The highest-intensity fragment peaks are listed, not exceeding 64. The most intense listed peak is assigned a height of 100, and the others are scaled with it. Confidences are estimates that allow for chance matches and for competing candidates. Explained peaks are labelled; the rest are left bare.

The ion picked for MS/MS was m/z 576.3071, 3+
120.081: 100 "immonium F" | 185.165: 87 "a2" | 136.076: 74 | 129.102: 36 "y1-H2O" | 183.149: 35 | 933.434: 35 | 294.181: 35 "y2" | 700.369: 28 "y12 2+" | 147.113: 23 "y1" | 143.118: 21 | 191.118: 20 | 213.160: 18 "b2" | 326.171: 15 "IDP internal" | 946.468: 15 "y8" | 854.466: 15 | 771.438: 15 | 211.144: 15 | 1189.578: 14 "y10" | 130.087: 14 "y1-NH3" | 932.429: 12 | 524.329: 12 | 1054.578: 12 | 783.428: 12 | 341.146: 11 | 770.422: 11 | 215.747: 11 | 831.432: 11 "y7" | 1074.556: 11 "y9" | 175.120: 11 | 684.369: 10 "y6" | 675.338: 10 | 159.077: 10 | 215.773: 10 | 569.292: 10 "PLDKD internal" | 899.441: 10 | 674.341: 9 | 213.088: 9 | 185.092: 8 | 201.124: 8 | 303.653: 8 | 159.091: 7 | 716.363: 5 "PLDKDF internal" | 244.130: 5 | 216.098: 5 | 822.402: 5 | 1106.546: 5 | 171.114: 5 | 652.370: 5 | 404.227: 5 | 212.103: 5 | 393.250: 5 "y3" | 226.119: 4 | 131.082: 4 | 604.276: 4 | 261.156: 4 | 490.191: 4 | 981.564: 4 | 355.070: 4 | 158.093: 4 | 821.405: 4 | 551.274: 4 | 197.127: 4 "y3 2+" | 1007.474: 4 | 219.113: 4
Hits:
  VIDPLDKDFSGFVFK | 99%
Molecular formula: C83H123N17O23
Calculated monoisotopic mass: 1725.8978 Da
Error: +1.0 ppm
Share of listed intensity explained: 47%
Bonds covered: 10 of 14
Source protein: Peptide chain release factor 3 (prfC, Q8DV91)
Position in protein: 277-291
Protein's organism: Streptococcus mutans
Precursor neutral mass: 1725.899 Da
Order taken from the database: V1-I2, P4-L5, S10-F12

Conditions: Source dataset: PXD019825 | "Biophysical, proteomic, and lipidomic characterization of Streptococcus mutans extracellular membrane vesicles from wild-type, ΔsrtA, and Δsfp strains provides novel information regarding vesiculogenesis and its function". Sample species: Streptococcus mutans serotype C. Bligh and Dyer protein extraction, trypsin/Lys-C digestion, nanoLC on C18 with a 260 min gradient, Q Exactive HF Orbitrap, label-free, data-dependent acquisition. The sample: material: cytoplasmic membrane; medium: Terleckyj defined medium; genotype: srtA deletion. The digestion used trypsin. Mass spectrometer used: Q Exactive HF.